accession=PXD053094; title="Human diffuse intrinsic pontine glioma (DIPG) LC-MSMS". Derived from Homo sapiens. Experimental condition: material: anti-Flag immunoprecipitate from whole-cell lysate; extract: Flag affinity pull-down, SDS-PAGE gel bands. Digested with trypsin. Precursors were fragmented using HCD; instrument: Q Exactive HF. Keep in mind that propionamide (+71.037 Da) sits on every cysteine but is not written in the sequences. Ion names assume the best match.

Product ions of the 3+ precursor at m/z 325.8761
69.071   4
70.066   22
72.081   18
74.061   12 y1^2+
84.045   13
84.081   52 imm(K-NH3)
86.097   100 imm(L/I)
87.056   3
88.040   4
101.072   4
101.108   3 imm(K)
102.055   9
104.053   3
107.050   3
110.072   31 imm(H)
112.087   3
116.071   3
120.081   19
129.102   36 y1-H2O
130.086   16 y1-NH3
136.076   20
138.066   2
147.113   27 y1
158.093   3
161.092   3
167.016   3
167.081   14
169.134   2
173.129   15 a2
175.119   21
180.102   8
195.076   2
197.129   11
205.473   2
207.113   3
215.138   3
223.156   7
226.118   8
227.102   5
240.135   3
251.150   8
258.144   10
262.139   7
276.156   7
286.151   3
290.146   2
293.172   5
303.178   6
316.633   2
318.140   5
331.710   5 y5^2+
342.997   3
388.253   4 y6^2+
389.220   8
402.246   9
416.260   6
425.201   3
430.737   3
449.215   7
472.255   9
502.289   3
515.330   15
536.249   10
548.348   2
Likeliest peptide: SLLHLHKK
ID confidence: 90%
Competing matches: nothing close
Modifications: none
Precursor mass error: +4.0 ppm
Bond coverage: 3 of 7
Measured neutral mass: 974.606 Da
Order taken from the database: S1-L2, H4-K7